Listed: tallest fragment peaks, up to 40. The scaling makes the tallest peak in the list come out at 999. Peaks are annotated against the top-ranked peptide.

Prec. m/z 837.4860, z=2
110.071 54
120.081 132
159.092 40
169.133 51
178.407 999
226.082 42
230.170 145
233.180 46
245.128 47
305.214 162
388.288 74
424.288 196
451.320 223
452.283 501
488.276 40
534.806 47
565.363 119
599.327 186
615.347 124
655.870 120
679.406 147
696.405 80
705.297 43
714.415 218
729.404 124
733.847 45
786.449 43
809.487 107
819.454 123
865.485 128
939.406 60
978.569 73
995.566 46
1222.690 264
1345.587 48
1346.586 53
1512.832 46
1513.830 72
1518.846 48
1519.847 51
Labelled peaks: y1 +K(tmtpro) 451.320 | y2 +N 565.363 | y3 +N 679.406 | y4 +W 865.485 | y5 +L 978.569 | y7 +PF 1222.690 | b1 +(tmtpro)-F 452.283 | b3 +PF 696.405 | b4 +L 809.487 | b5 +W 995.566 | a1 424.288 | imm. F 120.081 | imm. W 159.092 | whole tag 305.214
Best hit: (tmtpro)-FPFLWNNK(tmtpro) (confidence 0.99)
Formula: C70[13C]14H122N14[15N]4O17
Calculated mass: 1672.9586 Da
Error: -0.7 ppm
Bond coverage: 6 of 7
Protein's organism: Homo sapiens
Observed mass: 1672.957 Da
Residues the ladder does not order: P2-F3

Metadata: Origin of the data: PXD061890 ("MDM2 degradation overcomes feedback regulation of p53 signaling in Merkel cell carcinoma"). Sample origin: Homo sapiens. Proteolysis was carried out with trypsin. Tandem mass spectra were obtained on Orbitrap Fusion Lumos by means of HCD fragmentation.